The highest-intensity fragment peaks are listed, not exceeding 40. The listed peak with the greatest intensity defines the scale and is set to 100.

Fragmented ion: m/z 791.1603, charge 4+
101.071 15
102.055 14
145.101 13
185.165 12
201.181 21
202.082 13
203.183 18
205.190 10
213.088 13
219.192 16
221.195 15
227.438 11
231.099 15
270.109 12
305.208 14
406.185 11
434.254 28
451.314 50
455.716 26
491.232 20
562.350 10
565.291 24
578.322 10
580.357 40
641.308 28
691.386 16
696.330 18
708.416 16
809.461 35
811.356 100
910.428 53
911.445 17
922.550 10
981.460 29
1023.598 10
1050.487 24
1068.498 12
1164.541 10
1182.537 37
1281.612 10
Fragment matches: 101.071 immonium Q; 102.055 immonium E; 202.082 int(SN); 434.254 b1; 451.314 y1; 562.350 y2-H2O; 565.291 b2; 580.357 y2; 691.386 y3-NH3; 696.330 b3; 708.416 y3; 809.461 y4; 811.356 b4; 910.428 b5; 922.550 y5; 981.460 b6; 1023.598 y6; 1050.487 b7-H2O; 1068.498 b7; 1164.541 b8-H2O; 1182.537 b8; 1281.612 b9
Putative peptide: (itraq8)-EMMDVASNVLVQGTETETLTQEK(itraq8) (99%)
Elemental formula: C119[13C]14H225N33[15N]2O48S2; Calculated mass: 3160.6093 Da; Explained intensity: 67%; Cleavages seen: 15 of 22; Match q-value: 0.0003; Neutral mass: 3160.612 Da; Stretches of unproven order: L10-E17

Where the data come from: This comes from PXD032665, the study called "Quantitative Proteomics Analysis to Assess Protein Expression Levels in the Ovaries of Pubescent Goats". Sample species: Capra hircus. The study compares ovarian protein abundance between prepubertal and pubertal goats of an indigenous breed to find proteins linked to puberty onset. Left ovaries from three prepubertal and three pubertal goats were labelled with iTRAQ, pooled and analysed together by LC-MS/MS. Recorded for this sample: strain: Anhui white goat; material: ovary; itraq mix: prepubertal and pubertal ovaries. Proteins were cut into peptides with trypsin. MS/MS acquired on Q Exactive HF.